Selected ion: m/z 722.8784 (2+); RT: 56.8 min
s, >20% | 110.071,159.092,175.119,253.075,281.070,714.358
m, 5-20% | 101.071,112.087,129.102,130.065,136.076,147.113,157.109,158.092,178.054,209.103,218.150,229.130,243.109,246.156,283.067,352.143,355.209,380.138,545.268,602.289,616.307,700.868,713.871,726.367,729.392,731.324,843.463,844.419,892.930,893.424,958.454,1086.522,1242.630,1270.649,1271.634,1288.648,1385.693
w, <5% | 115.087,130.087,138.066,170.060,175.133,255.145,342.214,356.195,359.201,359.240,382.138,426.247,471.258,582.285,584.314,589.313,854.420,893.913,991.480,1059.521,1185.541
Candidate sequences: {"RGATSEEINQLAR": 0.99}
Modifications: none
Theoretical neutral mass: 1443.7430 Da
Mass error: -0.5 ppm
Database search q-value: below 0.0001
Protein: Trichohyalin (LtaPh_2210000, A0A640KG94)
Location: 315-327
Taxon: Leishmania tarentolae
Peak identities: 175.12 = y1, 714.36 = parent-NH3++, 1270.65 = b12, 1288.65 = y12, 731.32 = b7, 844.42 = b8, 157.11 = y1-H2O, 1086.52 = b10, 843.46 = y7, 229.13 = y2-NH3, 713.87 = parent-H2O++, 112.09 = immonium R-NH3, 602.29 = b6, 958.45 = b9, 616.31 = y11++, 1271.63 = y12-NH3, 158.09 = y1-NH3, 246.16 = y2, 101.07 = immonium Q, 584.31 = y5-NH3, 356.20 = int(INQ), 359.24 = y3, 342.21 = y3-NH3

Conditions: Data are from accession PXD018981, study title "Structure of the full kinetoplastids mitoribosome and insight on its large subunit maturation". Species listed for the study: Leishmania tarentolae and Trypanosoma cruzi cruzi. Proteolytic enzyme: trypsin. Run on Q Exactive, fragmented with HCD.